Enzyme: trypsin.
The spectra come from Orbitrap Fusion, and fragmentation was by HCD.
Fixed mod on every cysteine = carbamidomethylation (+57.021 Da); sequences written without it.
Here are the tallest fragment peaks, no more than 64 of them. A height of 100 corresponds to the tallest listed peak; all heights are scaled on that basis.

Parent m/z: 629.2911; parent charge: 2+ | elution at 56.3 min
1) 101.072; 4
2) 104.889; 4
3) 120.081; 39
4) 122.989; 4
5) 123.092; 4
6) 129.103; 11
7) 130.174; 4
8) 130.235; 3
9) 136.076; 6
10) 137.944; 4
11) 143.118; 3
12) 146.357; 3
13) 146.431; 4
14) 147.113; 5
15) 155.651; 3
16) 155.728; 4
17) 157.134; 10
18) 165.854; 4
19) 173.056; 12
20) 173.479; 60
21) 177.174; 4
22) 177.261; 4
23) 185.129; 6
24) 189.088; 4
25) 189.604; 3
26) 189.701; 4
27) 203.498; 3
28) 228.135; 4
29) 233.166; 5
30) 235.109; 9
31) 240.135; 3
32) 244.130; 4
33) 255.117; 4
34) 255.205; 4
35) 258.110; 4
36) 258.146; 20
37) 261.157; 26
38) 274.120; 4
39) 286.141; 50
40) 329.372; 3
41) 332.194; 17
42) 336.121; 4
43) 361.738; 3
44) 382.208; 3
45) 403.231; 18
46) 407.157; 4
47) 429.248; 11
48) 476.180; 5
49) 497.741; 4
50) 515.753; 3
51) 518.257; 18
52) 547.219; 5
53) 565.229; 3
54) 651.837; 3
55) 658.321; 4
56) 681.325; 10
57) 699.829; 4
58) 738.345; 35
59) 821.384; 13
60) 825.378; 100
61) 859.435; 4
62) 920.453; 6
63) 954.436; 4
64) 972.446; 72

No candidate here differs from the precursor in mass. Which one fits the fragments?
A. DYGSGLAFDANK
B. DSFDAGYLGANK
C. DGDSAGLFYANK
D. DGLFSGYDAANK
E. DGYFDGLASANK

Option D.

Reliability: 99%
Peaks accounted for: y1 at 147.113, y2 at 261.157, y3 at 332.194, y4 at 403.231, y5 at 518.257, y6 at 681.325, y7 at 738.345, y8 at 825.378, y9 at 972.446, b2 at 173.056, b3 at 286.141, y1-H2O at 129.103, y2-NH3 at 244.130, y9-H2O at 954.436, a3 at 258.146, int. FS at 235.109, int. DAA at 258.110, int. GYD at 336.121, int. GYDA at 407.157, imm F at 120.081, imm Y at 136.076